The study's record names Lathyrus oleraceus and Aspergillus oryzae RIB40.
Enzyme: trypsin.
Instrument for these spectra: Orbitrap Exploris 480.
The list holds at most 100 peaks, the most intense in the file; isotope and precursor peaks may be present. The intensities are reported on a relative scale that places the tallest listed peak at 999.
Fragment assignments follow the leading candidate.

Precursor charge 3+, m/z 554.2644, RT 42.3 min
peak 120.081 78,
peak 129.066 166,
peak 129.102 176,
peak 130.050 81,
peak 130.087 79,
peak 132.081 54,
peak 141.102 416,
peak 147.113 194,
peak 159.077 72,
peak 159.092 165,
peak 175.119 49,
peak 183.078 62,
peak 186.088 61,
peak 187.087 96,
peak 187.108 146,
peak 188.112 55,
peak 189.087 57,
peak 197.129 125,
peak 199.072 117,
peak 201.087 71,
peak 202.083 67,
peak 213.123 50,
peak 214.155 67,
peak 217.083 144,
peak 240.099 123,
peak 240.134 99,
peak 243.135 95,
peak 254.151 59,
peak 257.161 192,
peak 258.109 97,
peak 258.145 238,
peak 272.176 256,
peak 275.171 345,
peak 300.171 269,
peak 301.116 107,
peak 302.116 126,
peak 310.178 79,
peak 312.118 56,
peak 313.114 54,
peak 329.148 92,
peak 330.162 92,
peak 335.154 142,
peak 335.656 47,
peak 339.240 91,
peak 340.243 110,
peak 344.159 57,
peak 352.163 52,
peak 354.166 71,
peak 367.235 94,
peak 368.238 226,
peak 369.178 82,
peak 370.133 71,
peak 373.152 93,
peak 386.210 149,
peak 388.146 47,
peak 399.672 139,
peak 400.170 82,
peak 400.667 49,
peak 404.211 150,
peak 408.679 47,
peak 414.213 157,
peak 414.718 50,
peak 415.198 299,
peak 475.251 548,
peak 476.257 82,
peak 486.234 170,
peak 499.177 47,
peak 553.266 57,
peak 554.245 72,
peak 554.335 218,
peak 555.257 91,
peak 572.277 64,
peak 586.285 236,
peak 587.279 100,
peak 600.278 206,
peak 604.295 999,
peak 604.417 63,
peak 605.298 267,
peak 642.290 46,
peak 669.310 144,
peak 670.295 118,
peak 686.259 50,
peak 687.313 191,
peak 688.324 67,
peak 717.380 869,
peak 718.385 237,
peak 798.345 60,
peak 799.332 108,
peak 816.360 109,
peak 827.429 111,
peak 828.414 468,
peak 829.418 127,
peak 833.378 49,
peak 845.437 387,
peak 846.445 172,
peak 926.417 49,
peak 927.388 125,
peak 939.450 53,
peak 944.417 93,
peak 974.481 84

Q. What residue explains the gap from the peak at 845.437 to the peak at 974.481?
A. Observed difference: 129.044. Matching residue: glutamate (E). Residue mass: 129.043.

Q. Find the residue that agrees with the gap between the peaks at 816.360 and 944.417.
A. Subtraction gives 128.057, which matches the residue mass of glutamine (Q) (128.059).

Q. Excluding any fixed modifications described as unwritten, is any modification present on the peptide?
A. None.

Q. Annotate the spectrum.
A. 147.113 (y1+), 275.171 (y2+), 404.211 (y3+), 475.251 (y4+), 604.295 (y5+), 717.380 (y6+), 845.437 (y7+), 974.481 (y8+), 300.171 (b2+), 415.198 (b3+), 486.234 (b4+), 600.278 (b5+), 687.313 (b6+), 816.360 (b7+), 944.417 (b8+), 129.102 (y1-H2O+), 130.087 (y1-NH3+), 257.161 (y2-H2O+), 258.145 (y2-NH3+), 586.285 (y5-H2O+), 827.429 (y7-H2O+), 828.414 (y7-NH3+), 414.213 (y7-H2O++), 798.345 (b7-H2O+), 799.332 (b7-NH3+), 927.388 (b8-NH3+), 272.176 (a2+), 183.078 (int. EA-H2O), 186.088 (int. AN), 189.087 (int. SE-CO), 199.072 (int. SE-H2O), 201.087 (int. EA), 202.083 (int. NS), 217.083 (int. SE), 240.099 (int. EQ-H2O), 243.135 (int. IE), 258.109 (int. EQ), 301.116 (int. DAN), 302.116 (int. WD), 329.148 (int. AEQ), 373.152 (int. WDA), 388.146 (int. DANS), 159.092 (imm(W)), 414.718 (y7-H2O++ isotope), 476.257 (y4+ isotope), 605.298 (y5+ isotope), 718.385 (y6+ isotope), 829.418 (y7-NH3+ isotope), 846.445 (y7+ isotope)

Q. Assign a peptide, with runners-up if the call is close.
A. LWDANSEQIEAEQK [almost certain]

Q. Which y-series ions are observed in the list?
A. y1, y2, y3, y4, y5, y6, y7 and y8.

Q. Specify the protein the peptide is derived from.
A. DNA, SC005 (AO090005000386, Q2USK9, Aspergillus oryzae), residues 255 to 268.